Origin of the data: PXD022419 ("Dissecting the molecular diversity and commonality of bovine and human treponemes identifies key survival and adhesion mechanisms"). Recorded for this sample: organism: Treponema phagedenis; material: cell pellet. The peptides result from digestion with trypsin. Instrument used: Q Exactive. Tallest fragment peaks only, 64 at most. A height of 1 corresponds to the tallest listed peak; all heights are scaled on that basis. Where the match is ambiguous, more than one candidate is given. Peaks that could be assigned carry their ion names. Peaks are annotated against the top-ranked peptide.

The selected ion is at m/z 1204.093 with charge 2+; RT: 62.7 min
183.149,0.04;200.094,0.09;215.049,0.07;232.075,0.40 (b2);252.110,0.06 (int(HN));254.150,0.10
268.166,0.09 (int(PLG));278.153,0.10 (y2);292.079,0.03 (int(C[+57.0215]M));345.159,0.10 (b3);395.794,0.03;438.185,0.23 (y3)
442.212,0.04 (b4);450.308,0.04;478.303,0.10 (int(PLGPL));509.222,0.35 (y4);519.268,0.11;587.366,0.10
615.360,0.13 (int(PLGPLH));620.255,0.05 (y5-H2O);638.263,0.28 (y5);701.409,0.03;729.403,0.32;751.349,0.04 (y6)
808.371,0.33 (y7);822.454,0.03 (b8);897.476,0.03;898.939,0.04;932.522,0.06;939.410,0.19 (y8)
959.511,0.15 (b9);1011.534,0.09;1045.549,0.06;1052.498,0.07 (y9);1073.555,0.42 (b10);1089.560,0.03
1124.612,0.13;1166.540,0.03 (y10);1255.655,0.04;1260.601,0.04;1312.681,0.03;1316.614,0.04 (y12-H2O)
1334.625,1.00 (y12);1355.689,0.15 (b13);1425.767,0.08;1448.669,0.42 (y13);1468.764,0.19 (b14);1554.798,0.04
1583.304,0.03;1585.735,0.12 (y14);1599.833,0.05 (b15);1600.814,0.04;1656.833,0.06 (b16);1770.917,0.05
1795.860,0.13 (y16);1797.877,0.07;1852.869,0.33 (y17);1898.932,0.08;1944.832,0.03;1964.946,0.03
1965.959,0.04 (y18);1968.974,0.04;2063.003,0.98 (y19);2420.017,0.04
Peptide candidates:
1) AC[+57.0215]IPLGPLHNPANIMGIEAC[+57.0215]MK (confidence 0.99)
Modifications: carbamidomethylation on C2 and carbamidomethylation on C20; Calculated mass: 2406.1680 Da; Observed mass: 2406.171 Da; Order not shown by the fragments: A1-C2, P7-L8, P11-A12, M21-K22